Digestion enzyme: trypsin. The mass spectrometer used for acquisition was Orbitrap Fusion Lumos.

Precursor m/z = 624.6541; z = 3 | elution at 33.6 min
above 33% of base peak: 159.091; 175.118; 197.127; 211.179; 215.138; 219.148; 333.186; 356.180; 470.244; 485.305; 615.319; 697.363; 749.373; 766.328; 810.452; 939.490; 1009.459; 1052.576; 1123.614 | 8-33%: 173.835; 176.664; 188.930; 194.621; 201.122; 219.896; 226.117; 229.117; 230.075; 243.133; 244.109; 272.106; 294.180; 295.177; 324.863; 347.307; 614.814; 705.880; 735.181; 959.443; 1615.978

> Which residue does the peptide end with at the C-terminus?
It is arginine (R).

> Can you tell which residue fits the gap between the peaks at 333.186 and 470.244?
Taking the difference yields 137.058, in agreement with histidine (H), residue mass 137.059.

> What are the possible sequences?
ELQNYTALEINLHTGR
Match probability: 99%

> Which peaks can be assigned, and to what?
  175.118 y1
  215.138 a2
  243.133 b2
  333.186 y3
  470.244 y4
  697.363 y6
  810.452 y7
  939.490 y8
  1052.576 y9
  1123.614 y10

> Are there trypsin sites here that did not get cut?
Zero missed sites.

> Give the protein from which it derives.
Ribosomal large subunit pseudouridine synthase D (Fjoh_4712, A5FAQ6), residues 149 to 164.

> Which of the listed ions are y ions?
y1, y3, y4, y6, y7, y8, y9 and y10.